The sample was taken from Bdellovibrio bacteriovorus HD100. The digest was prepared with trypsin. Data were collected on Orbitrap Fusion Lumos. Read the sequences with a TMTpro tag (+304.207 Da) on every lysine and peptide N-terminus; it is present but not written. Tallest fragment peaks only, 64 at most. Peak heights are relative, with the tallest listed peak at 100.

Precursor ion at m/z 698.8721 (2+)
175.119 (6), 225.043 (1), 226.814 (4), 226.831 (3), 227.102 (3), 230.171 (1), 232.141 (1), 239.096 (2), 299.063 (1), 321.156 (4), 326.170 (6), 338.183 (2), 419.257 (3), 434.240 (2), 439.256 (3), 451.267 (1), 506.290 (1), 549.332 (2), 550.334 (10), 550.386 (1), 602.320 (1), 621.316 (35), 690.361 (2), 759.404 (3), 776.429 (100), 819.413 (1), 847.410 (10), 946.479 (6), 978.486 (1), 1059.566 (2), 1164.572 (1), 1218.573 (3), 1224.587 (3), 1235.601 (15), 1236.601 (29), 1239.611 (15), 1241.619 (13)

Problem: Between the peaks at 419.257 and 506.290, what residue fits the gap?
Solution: Peak-to-peak difference 87.033; matches serine (S), residue mass 87.032.

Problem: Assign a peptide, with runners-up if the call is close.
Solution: NSDPEVIYR
Confidence: very strong, 99%

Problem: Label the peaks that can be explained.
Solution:
- 175.119: y1
- 227.102: internal PE
- 321.156: y2-NH3
- 326.170: internal PEV
- 338.183: y2
- 419.257: b1
- 434.240: y3-NH3
- 439.256: internal PEVI
- 451.267: y3
- 506.290: b2
- 550.334: y4
- 602.320: internal PEVIY
- 621.316: b3
- 690.361: precursor-NH3++
- 759.404: y6-NH3
- 776.429: y6
- 819.413: a5
- 847.410: b5
- 946.479: b6
- 978.486: y8
- 1059.566: b7

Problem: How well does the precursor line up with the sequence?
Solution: The error is -1.6 ppm, given a calculated m/z of 698.8732.

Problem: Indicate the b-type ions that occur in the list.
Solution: b1, b2, b3, b5, b6 and b7.

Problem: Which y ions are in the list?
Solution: y1, y2, y3, y4, y6 and y8.